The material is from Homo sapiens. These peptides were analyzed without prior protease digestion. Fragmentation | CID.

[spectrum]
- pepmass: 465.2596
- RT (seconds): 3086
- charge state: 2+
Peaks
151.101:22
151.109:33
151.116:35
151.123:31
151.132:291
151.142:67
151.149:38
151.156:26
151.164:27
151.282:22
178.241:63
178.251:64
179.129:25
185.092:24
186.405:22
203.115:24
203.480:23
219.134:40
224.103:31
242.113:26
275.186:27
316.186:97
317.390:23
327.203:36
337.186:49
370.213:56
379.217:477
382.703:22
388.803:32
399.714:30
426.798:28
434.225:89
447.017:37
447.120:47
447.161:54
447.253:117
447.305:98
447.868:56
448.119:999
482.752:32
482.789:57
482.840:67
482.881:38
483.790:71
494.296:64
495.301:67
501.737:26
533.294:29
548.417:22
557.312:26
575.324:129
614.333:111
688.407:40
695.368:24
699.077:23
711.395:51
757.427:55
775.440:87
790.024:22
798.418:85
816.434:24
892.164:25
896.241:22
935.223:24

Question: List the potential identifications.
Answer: GPSLKMPSL, high, 99%

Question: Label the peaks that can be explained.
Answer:
* 219.134 = y2
* 224.103 = b3-H2O
* 242.113 = b3
* 316.186 = y3
* 337.186 = b4-H2O
* 379.217 = y7-H2O++
* 399.714 = b8++
* 557.312 = y5-H2O
* 575.324 = y5
* 614.333 = b6
* 688.407 = y6
* 711.395 = b7
* 757.427 = y7-H2O
* 775.440 = y7
* 798.418 = b8

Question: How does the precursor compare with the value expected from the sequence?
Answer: Using the theoretical m/z of 465.2599, one obtains an error of -0.6 ppm.